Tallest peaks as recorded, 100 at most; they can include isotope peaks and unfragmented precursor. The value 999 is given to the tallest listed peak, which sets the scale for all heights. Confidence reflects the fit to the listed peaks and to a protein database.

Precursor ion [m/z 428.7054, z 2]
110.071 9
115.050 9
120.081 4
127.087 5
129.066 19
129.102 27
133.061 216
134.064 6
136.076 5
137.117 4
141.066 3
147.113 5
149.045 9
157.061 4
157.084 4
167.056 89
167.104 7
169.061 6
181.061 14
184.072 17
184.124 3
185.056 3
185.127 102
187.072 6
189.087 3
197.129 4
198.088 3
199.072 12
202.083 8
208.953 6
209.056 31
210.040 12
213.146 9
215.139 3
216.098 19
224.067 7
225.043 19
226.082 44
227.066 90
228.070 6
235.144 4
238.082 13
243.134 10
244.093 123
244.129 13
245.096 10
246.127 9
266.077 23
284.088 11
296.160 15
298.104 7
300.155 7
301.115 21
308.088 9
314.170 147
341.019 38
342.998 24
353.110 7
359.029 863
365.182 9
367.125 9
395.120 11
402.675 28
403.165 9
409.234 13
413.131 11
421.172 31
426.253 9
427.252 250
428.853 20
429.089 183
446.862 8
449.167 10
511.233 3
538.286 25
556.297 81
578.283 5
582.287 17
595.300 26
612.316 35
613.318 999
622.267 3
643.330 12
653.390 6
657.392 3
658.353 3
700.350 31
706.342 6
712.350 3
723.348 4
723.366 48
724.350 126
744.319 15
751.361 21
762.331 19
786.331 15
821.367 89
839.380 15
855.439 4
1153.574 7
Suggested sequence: DQGELER(+10.01) [98%]
Molecular formula: C27[13C]6H55N7[15N]4O15; Theoretical neutral mass: 855.3962 Da; Mass error: +0.1 ppm; Bond coverage: 4 of 6; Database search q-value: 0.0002; From protein: Myosin-9 (MYH9, P35579); Residues: 203-209; Observed mass: 855.396 Da
Assignments: y5 (613.318) | y2 (314.170) | y6-NH3 (724.350) | b2 (244.093) | y1 (185.127) | b2-NH3 (227.066) | y4 (556.297) | y6-H2O (723.366) | b2-H2O (226.082) | y4-H2O (538.286) | b3 (301.115) | a2 (216.098) | y2-H2O (296.160) | b4-NH3 (413.131) | b3-NH3 (284.088) | internal EL (243.134) | b2 M+1 (245.096) | internal GEL (300.155) | b2-NH3 M+1 (228.070) | internal GE (187.072) | internal GE-H2O (169.061) | internal EL-CO (215.139)

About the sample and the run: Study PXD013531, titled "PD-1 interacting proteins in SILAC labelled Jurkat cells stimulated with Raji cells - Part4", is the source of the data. Biological source: Homo sapiens. The study identifies proteins that interact with PD-1 in Jurkat T cells expressing Twin-Strep-tagged PD-1 after contact with SILAC heavy-labelled Raji B cells, expressing or lacking PD-L1, that present the superantigen SEE. Cells were analysed before stimulation and after 2 min of stimulation, in three independent replicates. Jurkat-PD-1-OST cells mixed with SILAC heavy (Lys8/Arg10) Raji cells plus SEE, lysed in n-dodecyl-β-maltoside, Strep-Tactin affinity purification, trypsin digestion; Orbitrap Fusion Lumos HCD data-dependent acquisition. Conditions of this sample: strain: Jurkat T cells with heavy-labelled Raji B cells; material: PD-1-OST affinity-purified complexes from cell lysate; extract: Strep-Tactin affinity purification. The proteins were cleaved with trypsin. Data acquired on Orbitrap Fusion Lumos. Note that fragments of known charge are reported as if singly charged.